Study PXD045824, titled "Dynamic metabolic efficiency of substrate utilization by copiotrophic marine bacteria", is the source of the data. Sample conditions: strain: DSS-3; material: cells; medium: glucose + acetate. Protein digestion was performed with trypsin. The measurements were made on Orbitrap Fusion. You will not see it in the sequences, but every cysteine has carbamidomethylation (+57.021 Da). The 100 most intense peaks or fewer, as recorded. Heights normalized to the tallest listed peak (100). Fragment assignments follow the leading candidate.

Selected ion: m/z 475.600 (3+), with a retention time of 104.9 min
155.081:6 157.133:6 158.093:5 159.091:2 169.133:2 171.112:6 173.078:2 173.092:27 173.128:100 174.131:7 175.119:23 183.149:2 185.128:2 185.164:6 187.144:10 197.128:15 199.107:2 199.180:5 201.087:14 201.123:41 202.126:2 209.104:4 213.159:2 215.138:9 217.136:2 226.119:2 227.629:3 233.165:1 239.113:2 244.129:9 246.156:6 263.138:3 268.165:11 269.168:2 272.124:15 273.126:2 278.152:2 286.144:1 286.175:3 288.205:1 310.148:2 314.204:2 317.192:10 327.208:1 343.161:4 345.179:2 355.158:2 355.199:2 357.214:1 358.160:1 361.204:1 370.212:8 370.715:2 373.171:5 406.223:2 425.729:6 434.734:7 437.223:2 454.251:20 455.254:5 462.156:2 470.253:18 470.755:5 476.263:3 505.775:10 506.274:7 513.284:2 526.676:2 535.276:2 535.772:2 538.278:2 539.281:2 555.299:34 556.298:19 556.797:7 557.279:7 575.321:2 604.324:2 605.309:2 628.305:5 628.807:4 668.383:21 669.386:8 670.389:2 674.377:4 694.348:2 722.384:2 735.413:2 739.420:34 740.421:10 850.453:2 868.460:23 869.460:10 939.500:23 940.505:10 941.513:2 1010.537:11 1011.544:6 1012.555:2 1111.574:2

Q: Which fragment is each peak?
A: 175.119 (y1); 246.156 (y2); 317.192 (y3); 454.251 (y4); 227.629 (y4++); 555.299 (y5); 278.152 (y5++); 668.383 (y6); 739.420 (y7); 370.212 (y7++); 868.460 (y8); 434.734 (y8++); 939.500 (y9); 470.253 (y9++); 1010.537 (y10); 505.775 (y10++); 1111.574 (y11); 201.123 (b2); 314.204 (b3); 158.093 (y1-NH3); 437.223 (y4-NH3); 538.278 (y5-NH3); 361.204 (y7-H2O++); 850.453 (y8-H2O); 425.729 (y8-H2O++); 604.324 (y12-NH3++); 173.128 (a2); 155.081 (int TA-H2O); 157.133 (int AL-CO); 173.092 (int TA); 185.128 (int AL); 187.144 (int IT-CO); 197.128 (int IT-H2O); 201.087 (int AE); 209.104 (int HA); 215.138 (int IT); 226.119 (int TAA-H2O); 239.113 (int TH); 244.129 (int TAA); 268.165 (int ITA-H2O); 272.124 (int AAE); 286.175 (int ITA); 310.148 (int THA); 343.161 (int AAEA); 357.214 (int ITAA); 373.171 (int TAAE); 174.131 (a2 isotope); 202.126 (b2 isotope); 269.168 (int ITA-H2O isotope); 273.126 (int AAE isotope); 370.715 (y7++ isotope); 455.254 (y4 isotope); 470.755 (y9++ isotope); 506.274 (y10++ isotope); 539.281 (y5-NH3 isotope); 556.298 (y5 isotope); 669.386 (y6 isotope); 670.389 (y6 2nd isotope); 740.421 (y7 isotope); 869.460 (y8 isotope); 940.505 (y9 isotope); 941.513 (y9 2nd isotope); 1011.544 (y10 isotope); 1012.555 (y10 2nd isotope)

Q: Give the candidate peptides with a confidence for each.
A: SLITAAEALTHAAR
ID confidence: 99%

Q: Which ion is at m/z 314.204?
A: It is b3 at m/z 314.204: the first 3 residues (SLI), charge 1+.